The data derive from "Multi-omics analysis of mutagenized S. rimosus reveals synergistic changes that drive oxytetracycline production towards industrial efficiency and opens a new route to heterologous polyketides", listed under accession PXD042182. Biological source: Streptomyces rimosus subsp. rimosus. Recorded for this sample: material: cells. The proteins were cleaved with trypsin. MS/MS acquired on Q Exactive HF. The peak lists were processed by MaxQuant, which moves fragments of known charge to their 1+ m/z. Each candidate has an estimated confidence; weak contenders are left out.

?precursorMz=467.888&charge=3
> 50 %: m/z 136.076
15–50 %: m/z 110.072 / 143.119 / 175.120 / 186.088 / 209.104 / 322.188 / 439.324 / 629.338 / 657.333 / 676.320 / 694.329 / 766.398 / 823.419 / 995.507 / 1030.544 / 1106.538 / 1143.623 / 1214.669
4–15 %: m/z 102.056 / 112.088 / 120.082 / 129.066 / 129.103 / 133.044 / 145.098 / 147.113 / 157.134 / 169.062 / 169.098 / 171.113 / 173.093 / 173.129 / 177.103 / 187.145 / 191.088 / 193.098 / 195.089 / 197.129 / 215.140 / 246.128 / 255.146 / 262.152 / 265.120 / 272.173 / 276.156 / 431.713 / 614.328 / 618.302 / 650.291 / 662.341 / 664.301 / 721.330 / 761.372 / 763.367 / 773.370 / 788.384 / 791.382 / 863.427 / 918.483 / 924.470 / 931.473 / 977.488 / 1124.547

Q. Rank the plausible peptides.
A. GGYEATGHGNSVPR
Assignment confidence: very strong
Alternatives: -

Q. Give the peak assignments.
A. 175.120 is y1; 272.173 is y2; 629.338 is y6; 766.398 is y7; 823.419 is y8; 924.470 is y9; 995.507 is y10; 1124.547 is y11; 255.146 is y2-NH3; 977.488 is y10-H2O; 1106.538 is y11-H2O; 664.301 is y13-NH3^2; 102.056 is imm E; 110.072 is imm H; 112.088 is imm R-NH3; 136.076 is imm Y